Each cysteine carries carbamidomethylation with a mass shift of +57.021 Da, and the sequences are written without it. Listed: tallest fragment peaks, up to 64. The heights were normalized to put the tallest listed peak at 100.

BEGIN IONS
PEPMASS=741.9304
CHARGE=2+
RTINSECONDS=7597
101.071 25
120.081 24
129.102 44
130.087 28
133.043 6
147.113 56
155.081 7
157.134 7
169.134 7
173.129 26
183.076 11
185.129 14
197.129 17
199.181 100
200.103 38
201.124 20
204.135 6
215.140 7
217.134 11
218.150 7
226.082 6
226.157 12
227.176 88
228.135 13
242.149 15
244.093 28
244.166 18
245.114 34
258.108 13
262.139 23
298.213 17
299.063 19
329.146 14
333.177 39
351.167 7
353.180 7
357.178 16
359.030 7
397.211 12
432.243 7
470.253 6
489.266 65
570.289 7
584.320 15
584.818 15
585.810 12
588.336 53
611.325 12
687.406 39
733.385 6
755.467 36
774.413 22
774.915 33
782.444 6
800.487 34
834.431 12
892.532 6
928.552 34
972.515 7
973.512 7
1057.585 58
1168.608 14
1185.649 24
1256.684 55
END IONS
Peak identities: 147.113 is y1 +K, 262.139 is y2 +D, 333.177 is y3 +A, 432.243 is y4 +V, 489.266 is y5 +G, 588.336 is y6 +V, 687.406 is y7 +V, 800.487 is y8 +L, 928.552 is y9 +Q, 1057.585 is y10 +E, 1185.649 is y11 +Q, 1256.684 is y12 +A, 227.176 is b2 +IL, 298.213 is b3 +A, 129.102 is y1-H2O, 130.087 is y1-NH3, 245.114 is y2-NH3, 584.320 is y11-H2O^2+, 584.818 is y11-NH3^2+, 199.181 is a2, 157.134 is int(LA-CO), 185.129 is int(LA), 200.103 is int(AQ), 228.135 is int(GVA), 242.149 is int(QL), 258.108 is int(QE), 329.146 is int(AQE), 101.071 is imm. Q
Suggested sequence: ILAQEQLVVGVADK (confidence 0.99)
Modifications: none
Calculated mass: 1481.8453 Da
Intensity explained: 67%
Bonds covered: 12 of 13
Stretches of unproven order: none

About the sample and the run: The sample material stems from Homo sapiens. Ion dissociation was performed by HCD.